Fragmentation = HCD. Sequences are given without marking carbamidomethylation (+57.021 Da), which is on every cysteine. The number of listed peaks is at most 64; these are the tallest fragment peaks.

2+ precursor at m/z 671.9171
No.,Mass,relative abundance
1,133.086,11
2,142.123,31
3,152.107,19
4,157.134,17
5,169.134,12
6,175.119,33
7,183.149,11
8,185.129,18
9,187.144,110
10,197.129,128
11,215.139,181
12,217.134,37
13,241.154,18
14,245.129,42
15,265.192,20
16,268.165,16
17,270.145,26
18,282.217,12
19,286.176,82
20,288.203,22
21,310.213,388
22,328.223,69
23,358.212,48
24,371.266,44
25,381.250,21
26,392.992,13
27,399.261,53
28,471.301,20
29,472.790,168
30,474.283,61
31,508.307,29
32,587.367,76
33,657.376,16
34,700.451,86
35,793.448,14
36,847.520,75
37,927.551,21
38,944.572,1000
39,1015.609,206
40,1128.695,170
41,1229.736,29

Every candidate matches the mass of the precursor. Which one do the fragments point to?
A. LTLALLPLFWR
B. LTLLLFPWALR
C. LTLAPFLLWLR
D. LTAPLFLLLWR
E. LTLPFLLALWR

The answer is LTLAPFLLWLR, option C.

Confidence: high, 99%
Labelled peaks: 157.134 int. LA-CO, 175.119 y1, 185.129 int. LA, 187.144 a2, 197.129 b2-H2O, 215.139 b2, 217.134 int. PF-CO, 245.129 int. PF, 268.165 int. TLA-H2O, 286.176 int. TLA, 288.203 y2, 310.213 b3-H2O, 328.223 b3, 358.212 int. PFL, 371.266 a4, 381.250 b4-H2O, 399.261 b4, 472.790 y7 2+, 474.283 y3, 508.307 y8 2+, 587.367 y4, 657.376 int. PFLLW, 700.451 y5, 847.520 y6, 927.551 y7-NH3, 944.572 y7, 1015.609 y8, 1128.695 y9, 1229.736 y10